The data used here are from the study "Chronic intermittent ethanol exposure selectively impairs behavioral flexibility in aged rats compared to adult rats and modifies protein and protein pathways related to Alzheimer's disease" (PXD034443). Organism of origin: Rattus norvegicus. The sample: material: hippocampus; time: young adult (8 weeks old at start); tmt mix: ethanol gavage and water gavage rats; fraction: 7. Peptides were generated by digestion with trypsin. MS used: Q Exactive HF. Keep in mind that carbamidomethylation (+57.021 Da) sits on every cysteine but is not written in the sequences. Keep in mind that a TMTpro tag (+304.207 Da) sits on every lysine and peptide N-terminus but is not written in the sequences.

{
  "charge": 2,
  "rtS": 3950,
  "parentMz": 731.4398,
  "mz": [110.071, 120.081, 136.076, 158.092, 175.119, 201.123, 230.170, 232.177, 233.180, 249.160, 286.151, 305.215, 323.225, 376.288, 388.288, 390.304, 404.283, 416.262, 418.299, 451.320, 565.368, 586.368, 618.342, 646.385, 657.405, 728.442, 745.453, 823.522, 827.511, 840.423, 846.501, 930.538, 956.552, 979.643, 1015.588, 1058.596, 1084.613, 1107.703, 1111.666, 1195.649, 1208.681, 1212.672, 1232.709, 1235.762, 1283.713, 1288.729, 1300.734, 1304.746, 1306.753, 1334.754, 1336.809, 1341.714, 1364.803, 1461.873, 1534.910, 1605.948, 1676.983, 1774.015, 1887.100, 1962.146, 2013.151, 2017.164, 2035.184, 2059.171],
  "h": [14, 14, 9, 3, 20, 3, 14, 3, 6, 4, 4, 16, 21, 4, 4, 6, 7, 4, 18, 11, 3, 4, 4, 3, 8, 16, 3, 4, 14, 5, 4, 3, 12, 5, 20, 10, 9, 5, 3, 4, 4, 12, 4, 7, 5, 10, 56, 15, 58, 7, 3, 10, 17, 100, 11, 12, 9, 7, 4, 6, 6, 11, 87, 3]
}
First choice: VQNVTISQLR
Confidence: 0.90
Modified residues: only the fixed ones; Monoisotopic mass: 1460.8636 Da; Mass error: +1.0 ppm; Bonds covered: 7 of 9; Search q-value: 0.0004; Measured neutral mass: 1460.865 Da; Residues whose order the peaks leave open: I6-S7, Q8-L9
Fragment ions:
| m/z | ion |
|---|---|
| 158.092 | y(1)-NH3 |
| 175.119 | y(1) |
| 305.215 | intact tag |
| 376.288 | a(1) |
| 404.283 | b(1) |
| 416.262 | y(3) |
| 646.385 | b(3) |
| 745.453 | b(4) |
| 846.501 | b(5) |
| 930.538 | y(8) |
| 1058.596 | y(9) |
| 1461.873 | p |